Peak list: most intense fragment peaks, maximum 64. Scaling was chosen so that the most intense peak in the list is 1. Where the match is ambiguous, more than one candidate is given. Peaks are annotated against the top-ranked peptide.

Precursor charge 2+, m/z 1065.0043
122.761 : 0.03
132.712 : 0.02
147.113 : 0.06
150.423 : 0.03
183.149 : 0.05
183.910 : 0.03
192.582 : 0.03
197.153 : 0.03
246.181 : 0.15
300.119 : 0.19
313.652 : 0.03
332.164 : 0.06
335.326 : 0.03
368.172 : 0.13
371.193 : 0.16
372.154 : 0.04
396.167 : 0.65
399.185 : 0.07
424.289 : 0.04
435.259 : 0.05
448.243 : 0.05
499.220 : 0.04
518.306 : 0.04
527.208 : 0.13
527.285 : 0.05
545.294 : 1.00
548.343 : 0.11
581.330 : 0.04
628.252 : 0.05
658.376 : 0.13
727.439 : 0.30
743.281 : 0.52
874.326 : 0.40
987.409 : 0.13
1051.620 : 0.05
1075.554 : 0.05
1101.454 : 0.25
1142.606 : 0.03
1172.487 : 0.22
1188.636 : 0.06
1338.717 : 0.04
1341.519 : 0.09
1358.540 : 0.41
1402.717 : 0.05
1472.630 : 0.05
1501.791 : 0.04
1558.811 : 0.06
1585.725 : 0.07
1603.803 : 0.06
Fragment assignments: 147.113 is y1 +K, 246.181 is y2 +V, 448.243 is y4 +SD, 545.294 is y5 +P, 658.376 is y6 +I, 1142.606 is y11, 396.167 is b3 +[-17.0265]-QFH, 527.208 is b4 +M, 628.252 is b5 +T, 743.281 is b6 +D, 874.326 is b7 +M, 987.409 is b8 +L, 1101.454 is b9 +N, 1172.487 is b10 +A, 1358.540 is b12 +AD, 527.285 is y5-18, 1341.519 is b12-17, 368.172 is a3, 300.119 is internal PSD, 371.193 is internal AADI, 372.154 is internal NAAD, 399.185 is internal PSDV
Assignment: [-17.0265]-QFHMTDMLNAADIIPSDVK
Chance of being right: 99%
Modifications: cyclisation to pyroglutamate on the N-terminus
Elemental formula: C93H145N23O30S2
Calculated monoisotopic mass: 2127.9969 Da
Bond coverage: 14 of 18
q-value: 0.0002
Protein's organism: Trichoplusia ni

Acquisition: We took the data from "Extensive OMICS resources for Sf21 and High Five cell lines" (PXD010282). The study's record names Spodoptera frugiperda and Trichoplusia ni. The sample: strain: High Five; material: cells; extract: tryptic peptides, high pH reversed-phase prefractionated; method: MaxQuant Andromeda peak list, HCD FTMS. Digest: trypsin. These are deconvoluted peaks, so an ion of higher charge, the precursor included, can appear at its 1+ m/z.